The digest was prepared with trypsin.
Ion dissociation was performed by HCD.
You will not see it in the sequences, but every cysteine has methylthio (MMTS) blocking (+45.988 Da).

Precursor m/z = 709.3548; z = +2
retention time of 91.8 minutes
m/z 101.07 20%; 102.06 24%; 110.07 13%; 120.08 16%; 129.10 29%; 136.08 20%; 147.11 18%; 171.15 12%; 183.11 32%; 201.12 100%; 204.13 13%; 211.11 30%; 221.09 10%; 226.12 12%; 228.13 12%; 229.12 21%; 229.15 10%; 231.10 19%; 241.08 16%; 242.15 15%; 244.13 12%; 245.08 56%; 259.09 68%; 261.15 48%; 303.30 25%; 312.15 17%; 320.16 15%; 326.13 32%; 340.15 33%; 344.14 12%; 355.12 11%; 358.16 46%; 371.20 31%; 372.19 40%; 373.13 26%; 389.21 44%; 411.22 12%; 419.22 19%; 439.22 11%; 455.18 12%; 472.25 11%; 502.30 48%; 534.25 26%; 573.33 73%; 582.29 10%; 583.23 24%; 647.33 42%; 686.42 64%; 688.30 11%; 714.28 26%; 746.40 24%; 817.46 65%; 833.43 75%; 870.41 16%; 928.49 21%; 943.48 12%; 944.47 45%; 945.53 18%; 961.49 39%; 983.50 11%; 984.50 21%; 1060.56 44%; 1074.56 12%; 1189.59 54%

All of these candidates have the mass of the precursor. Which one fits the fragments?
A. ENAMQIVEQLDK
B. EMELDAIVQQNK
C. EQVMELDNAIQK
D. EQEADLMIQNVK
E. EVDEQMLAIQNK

EVDEQMLAIQNK, listed as E. How many b and y ions does each candidate match? 1 for A, 3 for B, 2 for C, 1 for D and 11 for E.

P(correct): 0.99
Marked peaks:
101.07	imm Q
102.06	a1
129.10	y1-18
147.11	y1
201.12	a2
211.11	b2-18
229.12	b2
242.15	int(IQ)
244.13	y2-17
245.08	int(DE)
261.15	y2
326.13	b3-18
344.14	b3
355.12	int(DEQ-18)
371.20	y3-18
372.19	y3-17
373.13	int(DEQ)
389.21	y3
455.18	b4-18
502.30	y4
573.33	y5
583.23	b5-18
686.42	y6
714.28	b6-18
817.46	y7
928.49	y8-17
1074.56	y9
1189.59	y10